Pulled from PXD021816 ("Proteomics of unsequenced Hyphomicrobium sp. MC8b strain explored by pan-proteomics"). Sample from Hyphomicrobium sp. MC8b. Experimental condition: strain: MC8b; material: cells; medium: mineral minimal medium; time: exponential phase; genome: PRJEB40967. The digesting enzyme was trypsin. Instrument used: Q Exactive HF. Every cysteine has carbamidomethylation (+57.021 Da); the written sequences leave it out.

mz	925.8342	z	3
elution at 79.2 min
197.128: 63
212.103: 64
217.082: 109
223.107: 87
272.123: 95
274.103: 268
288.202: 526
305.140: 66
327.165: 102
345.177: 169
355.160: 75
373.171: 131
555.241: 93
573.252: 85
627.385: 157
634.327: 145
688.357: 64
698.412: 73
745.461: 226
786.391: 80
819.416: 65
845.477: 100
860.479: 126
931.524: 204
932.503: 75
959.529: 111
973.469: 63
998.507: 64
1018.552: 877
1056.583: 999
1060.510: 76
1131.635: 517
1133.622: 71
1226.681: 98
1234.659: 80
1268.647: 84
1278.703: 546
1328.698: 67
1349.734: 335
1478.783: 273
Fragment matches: 288.20 = y2 +LR; 627.39 = y5 +PEL; 698.41 = y6 +A; 845.48 = y7 +F; 959.53 = y8 +N; 1056.58 = y9 +P; 1226.68 = y11 +GI; 272.12 = b3 +VGD; 373.17 = b4 +T; 973.47 = b9; 1060.51 = b10 +S; 355.16 = b4-H2O; 345.18 = a4; 274.10 = int. GDT
Likeliest peptide: VGDTLTEKESLKFTGIPNFAPELLR - highly likely, 90%
Mods: none; Chemical formula: C126H203N31O39; Precursor error: -1.7 ppm; Backbone bonds with an ion: 11 of 24; Precursor neutral mass: 2774.481 Da